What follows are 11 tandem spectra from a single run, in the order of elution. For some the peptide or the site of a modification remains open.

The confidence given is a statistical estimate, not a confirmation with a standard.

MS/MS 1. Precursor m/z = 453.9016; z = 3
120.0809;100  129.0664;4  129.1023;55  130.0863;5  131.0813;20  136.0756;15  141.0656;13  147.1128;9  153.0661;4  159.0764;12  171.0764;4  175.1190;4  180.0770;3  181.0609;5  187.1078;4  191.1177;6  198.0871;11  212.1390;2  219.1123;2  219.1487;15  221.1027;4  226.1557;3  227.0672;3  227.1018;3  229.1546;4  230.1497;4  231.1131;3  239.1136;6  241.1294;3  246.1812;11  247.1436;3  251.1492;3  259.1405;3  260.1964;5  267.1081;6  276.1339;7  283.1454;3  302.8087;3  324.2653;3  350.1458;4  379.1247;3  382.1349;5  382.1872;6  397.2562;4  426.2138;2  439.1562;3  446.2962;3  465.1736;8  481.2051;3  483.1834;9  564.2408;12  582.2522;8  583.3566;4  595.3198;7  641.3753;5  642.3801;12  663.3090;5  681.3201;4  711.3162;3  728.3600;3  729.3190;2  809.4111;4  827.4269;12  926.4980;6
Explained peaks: 120.0809 Imm-F; 131.0813 a2; 141.0656 b2-H2O; 159.0764 b2; 198.0871 b3-H2O; 229.1546 y2-NH3; 246.1812 y2; 276.1339 internal GAF; 382.1349 internal DEH; 446.2962 y4; 481.2051 internal VDEH; 483.1834 internal DEHT; 583.3566 y5; 809.4111 y7-H2O; 827.4269 y7; 926.4980 y8
Rank 1: GTGAFVDEHTVKV
ID confidence: 99%
Protein: Dihydrolipoyl dehydrogenase (AFUA_2G02100, Q4WIE8); Protein positions: 158-170; Peptide ends: one end was not made by the enzyme; Order not fixed by the main ion series: G1-T2, G3-F5, D7-E8, T10-V11, K12-V13

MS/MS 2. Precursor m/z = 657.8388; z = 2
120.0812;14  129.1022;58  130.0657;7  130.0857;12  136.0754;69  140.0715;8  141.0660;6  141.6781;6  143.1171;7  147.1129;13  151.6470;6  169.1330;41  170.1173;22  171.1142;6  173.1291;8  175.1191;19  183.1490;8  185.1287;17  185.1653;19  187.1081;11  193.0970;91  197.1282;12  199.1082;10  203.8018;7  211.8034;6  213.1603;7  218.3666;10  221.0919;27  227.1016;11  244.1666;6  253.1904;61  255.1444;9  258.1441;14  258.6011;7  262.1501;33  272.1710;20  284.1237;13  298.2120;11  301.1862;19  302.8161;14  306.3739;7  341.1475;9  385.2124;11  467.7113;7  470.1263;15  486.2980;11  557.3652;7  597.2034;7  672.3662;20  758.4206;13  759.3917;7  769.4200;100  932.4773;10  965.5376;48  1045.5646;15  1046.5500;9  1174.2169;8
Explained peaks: 136.0754 Imm-Y; 169.1330 internal PV-CO; 175.1191 y1; 193.0970 a2; 197.1282 internal PV; 199.1082 internal EP-CO; 221.0919 b2; 227.1016 internal EP; 255.1444 y2-NH3; 272.1710 y2; 284.1237 internal PGE; 385.2124 y7^2; 486.2980 y4; 672.3662 y6; 769.4200 y7; 965.5376 y9
Rank 1: GYEPVPGETIPR
ID confidence: 99%
Peptide ends: one end was not made by the enzyme; Order not fixed by the main ion series: G1-Y2, P4-V5, G7-E8, T9-I10

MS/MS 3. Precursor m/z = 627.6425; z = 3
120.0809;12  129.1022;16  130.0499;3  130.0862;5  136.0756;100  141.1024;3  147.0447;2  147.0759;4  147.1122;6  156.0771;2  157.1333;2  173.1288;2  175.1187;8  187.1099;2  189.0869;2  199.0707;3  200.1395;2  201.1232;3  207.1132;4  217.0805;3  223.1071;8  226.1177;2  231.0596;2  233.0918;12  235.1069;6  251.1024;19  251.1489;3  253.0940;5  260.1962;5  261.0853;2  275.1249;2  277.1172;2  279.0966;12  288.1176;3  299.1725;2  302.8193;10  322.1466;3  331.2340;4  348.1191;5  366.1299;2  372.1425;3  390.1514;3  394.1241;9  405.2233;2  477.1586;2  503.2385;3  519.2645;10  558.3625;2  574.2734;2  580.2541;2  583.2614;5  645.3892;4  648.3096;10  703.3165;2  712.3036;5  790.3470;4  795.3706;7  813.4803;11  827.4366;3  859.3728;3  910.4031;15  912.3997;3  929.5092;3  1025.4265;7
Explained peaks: 129.1022 y1-H2O; 130.0862 y1-NH3; 136.0756 Imm-Y; 147.1122 y1; 189.0869 internal SE-CO; 199.0707 internal SE-H2O; 217.0805 internal SE; 251.1024 a2; 251.1489 internal LH; 253.0940 internal HD; 260.1962 y2; 261.0853 b2-H2O; 275.1249 internal HH; 279.0966 b2; 288.1176 internal SEA; 299.1725 internal GGIA; 331.2340 y3; 348.1191 b3-H2O; 366.1299 b3; 390.1514 internal HHD; 477.1586 b4-H2O; 503.2385 internal LHHD; 558.3625 y6; 645.3892 y7; 813.4803 y9
Rank 1: [Formyl]-SYSEALHHDPASGGIALK
ID confidence: 30%
Alternatives: SYS[Formyl]EALHHDPASGGIALK (5%); anything else (65%)
The doubt is over which residue is modified.

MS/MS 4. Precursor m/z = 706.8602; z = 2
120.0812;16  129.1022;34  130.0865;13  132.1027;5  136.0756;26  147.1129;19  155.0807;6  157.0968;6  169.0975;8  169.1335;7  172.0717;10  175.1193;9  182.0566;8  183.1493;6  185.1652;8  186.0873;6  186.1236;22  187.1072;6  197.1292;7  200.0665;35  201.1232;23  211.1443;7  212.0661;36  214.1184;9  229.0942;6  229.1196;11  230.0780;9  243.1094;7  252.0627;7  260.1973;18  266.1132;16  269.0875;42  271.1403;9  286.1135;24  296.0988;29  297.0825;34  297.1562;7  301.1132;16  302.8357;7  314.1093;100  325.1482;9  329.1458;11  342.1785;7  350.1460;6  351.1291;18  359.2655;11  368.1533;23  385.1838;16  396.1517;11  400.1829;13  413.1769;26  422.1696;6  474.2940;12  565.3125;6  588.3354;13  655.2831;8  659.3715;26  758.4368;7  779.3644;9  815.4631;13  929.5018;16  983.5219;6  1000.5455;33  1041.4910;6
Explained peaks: 129.1022 y1-H2O; 130.0865 y1-NH3; 147.1129 y1; 157.0968 internal GV; 172.0717 a2; 182.0566 b2-H2O; 186.0873 internal AN; 186.1236 internal NV-CO; 200.0665 b2; 214.1184 internal NV; 229.0942 internal NN; 230.0780 internal ND; 243.1094 internal ANG; 260.1973 y2; 271.1403 internal NGV; 286.1135 a3; 296.0988 b3-H2O; 297.0825 b3-NH3; 301.1132 internal AND; 314.1093 b3; 329.1458 internal NDV; 342.1785 internal VANG; 359.2655 y3; 385.1838 a4; 396.1517 b4-NH3; 400.1829 internal VAND; 413.1769 b4; 474.2940 y4; 588.3354 y5; 655.2831 b7; 659.3715 y6; 758.4368 y7; 815.4631 y8; 929.5018 y9; 983.5219 y10-NH3; 1000.5455 y10
Rank 1: [Formyl]-GNNVANGVANDVLK
ID confidence: 80%
Alternatives: anything else (20%)

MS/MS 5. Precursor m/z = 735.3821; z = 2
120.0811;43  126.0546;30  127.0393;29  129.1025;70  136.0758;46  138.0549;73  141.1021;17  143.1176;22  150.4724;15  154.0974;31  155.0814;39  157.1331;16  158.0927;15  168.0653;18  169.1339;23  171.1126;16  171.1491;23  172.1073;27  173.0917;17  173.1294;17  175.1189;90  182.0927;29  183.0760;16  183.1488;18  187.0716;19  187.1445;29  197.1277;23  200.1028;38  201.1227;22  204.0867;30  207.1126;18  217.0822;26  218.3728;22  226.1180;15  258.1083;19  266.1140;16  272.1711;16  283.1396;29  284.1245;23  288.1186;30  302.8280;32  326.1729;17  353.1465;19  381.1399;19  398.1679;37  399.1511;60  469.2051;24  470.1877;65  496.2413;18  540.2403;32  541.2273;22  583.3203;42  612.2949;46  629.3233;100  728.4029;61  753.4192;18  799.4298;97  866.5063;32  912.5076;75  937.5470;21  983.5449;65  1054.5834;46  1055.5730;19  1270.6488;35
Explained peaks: 143.1176 internal AV-CO; 155.0814 internal AT-H2O; 158.0927 y1-NH3; 169.1339 internal VP-CO; 171.1126 internal AV; 172.1073 a2; 173.0917 internal AT; 175.1189 y1; 182.0927 b2-H2O; 183.0760 b2-NH3; 187.0716 internal DA; 197.1277 internal VP; 200.1028 b2; 217.0822 internal TD; 258.1083 internal DAA; 283.1396 b3-H2O; 284.1245 b3-NH3; 288.1186 internal ATD; 326.1729 internal PLS[Formyl]; 398.1679 b4-H2O; 399.1511 b4-NH3; 469.2051 b5-H2O; 470.1877 b5-NH3; 540.2403 b6-H2O; 541.2273 b6-NH3; 612.2949 y5-NH3; 629.3233 y5; 728.4029 y6; 799.4298 y7; 912.5076 y8; 983.5449 y9; 1054.5834 y10; 1270.6488 y12
Rank 1: QATDAALAVPLS[Formyl]ER
ID confidence: 85%
Alternatives: anything else (15%)
Protein: FAD-linked oxidoreductase fmqD (fmqD, Q4WLW6); Protein positions: 389-402; Order not fixed by the main ion series: Q1-A2, T3-D4, P10-E13

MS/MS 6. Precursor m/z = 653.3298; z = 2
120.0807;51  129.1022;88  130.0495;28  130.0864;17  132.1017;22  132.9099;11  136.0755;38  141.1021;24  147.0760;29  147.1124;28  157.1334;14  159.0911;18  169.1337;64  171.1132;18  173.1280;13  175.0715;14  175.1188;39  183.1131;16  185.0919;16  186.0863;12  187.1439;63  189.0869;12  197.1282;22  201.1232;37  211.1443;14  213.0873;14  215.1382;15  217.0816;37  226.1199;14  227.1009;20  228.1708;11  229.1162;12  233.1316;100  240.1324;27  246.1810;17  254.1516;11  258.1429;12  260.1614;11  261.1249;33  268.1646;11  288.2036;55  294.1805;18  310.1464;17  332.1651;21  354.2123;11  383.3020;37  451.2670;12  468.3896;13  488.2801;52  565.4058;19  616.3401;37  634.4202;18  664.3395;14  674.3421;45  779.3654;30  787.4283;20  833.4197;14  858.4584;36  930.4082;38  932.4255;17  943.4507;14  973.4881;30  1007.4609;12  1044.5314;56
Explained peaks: 175.1188 y1; 197.1282 b2-CH4SO; 233.1316 a2; 261.1249 b2; 268.1646 b3-CH4SO; 288.2036 y2; 332.1651 b3; 488.2801 y4; 674.3421 y6; 787.4283 y7; 858.4584 y8; 973.4881 y9; 1044.5314 y10
Rank 1: M[Oxidation]IADALADAEIR via the M+1 peak
ID confidence: 99%
Order not fixed by the main ion series: M1-I2, A7-D8, A9-E10

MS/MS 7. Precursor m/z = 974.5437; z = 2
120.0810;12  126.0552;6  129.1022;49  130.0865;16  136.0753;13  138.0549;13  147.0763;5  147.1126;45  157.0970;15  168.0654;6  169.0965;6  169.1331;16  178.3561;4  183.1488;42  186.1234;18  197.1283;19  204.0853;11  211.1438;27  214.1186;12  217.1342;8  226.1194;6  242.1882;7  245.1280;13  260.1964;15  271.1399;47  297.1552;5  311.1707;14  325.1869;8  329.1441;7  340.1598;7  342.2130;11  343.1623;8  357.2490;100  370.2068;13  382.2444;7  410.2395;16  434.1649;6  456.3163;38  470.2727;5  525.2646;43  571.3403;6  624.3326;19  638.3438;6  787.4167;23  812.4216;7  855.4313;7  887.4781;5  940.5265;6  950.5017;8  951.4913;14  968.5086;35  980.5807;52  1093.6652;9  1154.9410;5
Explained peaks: 129.1022 a2; 130.0865 y1-NH3; 147.1126 y1; 157.0970 b2; 169.1331 internal PV-CO; 183.1488 internal IP-CO; 186.1234 internal VN-CO; 197.1283 internal PV; 211.1438 internal IP; 214.1186 internal VN; 242.1882 y2-H2O; 260.1964 y2; 271.1399 b3; 311.1707 internal PVN; 329.1441 internal NVD; 342.2130 a4; 343.1623 internal NVE; 357.2490 y3; 370.2068 b4; 410.2395 internal PVNV; 456.3163 y4; 470.2727 internal NNKI; 525.2646 internal PVNVD; 571.3403 y5; 624.3326 internal PVNVDV; 787.4167 b15-H2O^2; 855.4313 b8; 950.5017 b9-H2O; 951.4913 b9-NH3; 968.5086 b9; 980.5807 y9; 1093.6652 y10
Rank 1: GVNVENNKIPVNVDVPIK
ID confidence: 99%
Protein: Uncharacterized protein (AFUA_4G09310, Q4WPH8); Protein positions: 165-182; Peptide ends: one end was not made by the enzyme; Order not fixed by the main ion series: G1-V2, E5-K8, P10-V13

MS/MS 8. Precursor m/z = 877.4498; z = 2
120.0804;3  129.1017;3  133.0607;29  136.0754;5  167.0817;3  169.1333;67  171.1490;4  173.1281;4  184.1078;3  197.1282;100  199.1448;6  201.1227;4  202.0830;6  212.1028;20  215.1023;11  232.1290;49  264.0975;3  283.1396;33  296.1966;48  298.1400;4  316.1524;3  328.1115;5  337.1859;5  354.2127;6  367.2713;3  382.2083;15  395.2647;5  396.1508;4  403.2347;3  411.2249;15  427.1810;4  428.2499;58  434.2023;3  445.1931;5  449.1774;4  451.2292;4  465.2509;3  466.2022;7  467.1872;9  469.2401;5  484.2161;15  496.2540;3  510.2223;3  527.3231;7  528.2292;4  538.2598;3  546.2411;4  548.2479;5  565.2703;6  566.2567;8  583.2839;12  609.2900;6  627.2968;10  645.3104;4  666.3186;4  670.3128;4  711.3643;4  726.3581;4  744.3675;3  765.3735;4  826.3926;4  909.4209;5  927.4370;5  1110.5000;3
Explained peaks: 133.0607 y1; 202.0830 b2; 215.1023 y2-NH3; 232.1290 y2; 283.1396 internal PNA; 296.1966 internal VVP; 298.1400 internal DTV-H2O; 316.1524 internal DTV; 382.2083 internal PNAV; 395.2647 internal VVPV; 396.1508 b4-NH3; 411.2249 y4-NH3; 428.2499 y4; 445.1931 internal SLED; 466.2022 b5-H2O; 467.1872 b5-NH3; 469.2401 internal PNAVS; 484.2161 b5; 527.3231 y5; 565.2703 b6-H2O; 566.2567 b6-NH3; 583.2839 b6; 670.3128 b7; 1110.5000 b11-H2O
Rank 1: SNPNAVSLEDTVVPVVN
ID confidence: 99%
Protein: Dipeptidyl-peptidase 5 (AFUA_2G09030, P0C959); Protein positions: 703-719; Peptide ends: one end was not made by the enzyme; Order not fixed by the main ion series: S1-N2, P3-A5, L8-V12, P14-V15

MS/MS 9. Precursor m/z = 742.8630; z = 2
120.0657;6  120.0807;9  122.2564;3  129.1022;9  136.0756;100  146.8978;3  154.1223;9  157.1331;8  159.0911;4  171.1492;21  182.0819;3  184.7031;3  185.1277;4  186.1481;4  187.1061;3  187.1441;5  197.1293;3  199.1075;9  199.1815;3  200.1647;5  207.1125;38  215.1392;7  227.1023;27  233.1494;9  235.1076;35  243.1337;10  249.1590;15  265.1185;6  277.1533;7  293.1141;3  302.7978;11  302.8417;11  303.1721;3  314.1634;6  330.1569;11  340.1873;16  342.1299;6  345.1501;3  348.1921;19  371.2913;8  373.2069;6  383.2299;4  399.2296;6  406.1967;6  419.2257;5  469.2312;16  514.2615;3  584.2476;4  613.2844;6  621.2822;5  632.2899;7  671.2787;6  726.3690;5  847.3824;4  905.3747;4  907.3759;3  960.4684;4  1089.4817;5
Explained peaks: 120.0657 y1; 136.0756 Imm-Y; 157.1331 internal IA-CO; 185.1277 internal IA; 199.1075 internal PE-CO; 207.1125 a2; 215.1392 y2-H2O; 227.1023 internal PE; 233.1494 y2; 235.1076 b2; 243.1337 internal EL; 249.1590 internal YI-CO; 265.1185 internal EY-CO; 277.1533 internal YI; 293.1141 internal EY; 340.1873 internal PEL; 342.1299 internal DPE; 348.1921 b3; 406.1967 internal LEY; 419.2257 b4; 469.2312 internal PELE; 621.2822 b6; 632.2899 internal PELEY; 847.3824 b8; 960.4684 b9
Rank 1: AYIASDPELEYIT
ID confidence: 99%
Peptide ends: one end was not made by the enzyme; Order not fixed by the main ion series: A1-Y2, S5-D6, P7-E8, E10-Y11

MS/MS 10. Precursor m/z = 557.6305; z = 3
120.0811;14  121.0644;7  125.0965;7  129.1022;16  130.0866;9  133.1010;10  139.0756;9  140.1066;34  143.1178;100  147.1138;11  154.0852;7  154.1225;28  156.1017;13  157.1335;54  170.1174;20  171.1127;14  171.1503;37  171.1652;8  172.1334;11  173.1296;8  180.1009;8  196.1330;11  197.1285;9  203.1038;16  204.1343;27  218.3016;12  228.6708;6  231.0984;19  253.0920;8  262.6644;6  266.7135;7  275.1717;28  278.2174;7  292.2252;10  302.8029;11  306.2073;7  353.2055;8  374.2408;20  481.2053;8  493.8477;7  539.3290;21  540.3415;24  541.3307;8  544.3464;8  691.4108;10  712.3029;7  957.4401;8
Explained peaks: 120.0811 Imm-F; 129.1022 y1-H2O; 130.0866 y1-NH3; 143.1178 a2; 147.1138 y1; 171.1127 b2; 204.1343 y2; 275.1717 y3; 374.2408 y4; 481.2053 internal VEHD; 544.3464 y6; 691.4108 y7
Rank 1: GITEVEHDVFAVVAGK
ID confidence: 90%
Peptide ends: one end was not made by the enzyme; Order not fixed by the main ion series: G1-I2, T3-V9, A11-V12

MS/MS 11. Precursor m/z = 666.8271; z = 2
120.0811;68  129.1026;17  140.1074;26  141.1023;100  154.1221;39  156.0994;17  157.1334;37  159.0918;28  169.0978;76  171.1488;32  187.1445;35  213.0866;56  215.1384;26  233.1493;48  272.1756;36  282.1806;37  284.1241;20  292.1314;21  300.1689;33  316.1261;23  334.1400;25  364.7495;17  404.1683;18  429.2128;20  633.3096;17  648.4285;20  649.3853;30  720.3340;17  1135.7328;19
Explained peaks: 120.0811 Imm-F; 159.0918 Imm-W; 215.1384 y2-H2O; 233.1493 y2; 272.1756 a2; 282.1806 internal PAL; 284.1241 internal DPA; 292.1314 internal GFS; 300.1689 b2; 316.1261 internal EGF-H2O; 334.1400 internal EGF; 429.2128 b3; 720.3340 b6
Rank 1: IWEGFSPDPALT
ID confidence: 90%
Peptide ends: one end was not made by the enzyme; Order not fixed by the main ion series: I1-W2, G4-S6, P7-A10, L11-T12

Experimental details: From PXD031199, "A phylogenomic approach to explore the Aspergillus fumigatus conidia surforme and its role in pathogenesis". The sample: material: conidial surface peptides (trypsin shaving); medium: potato dextrose agar. The enzyme used for digestion was trypsin. MS instrument: Q Exactive HF.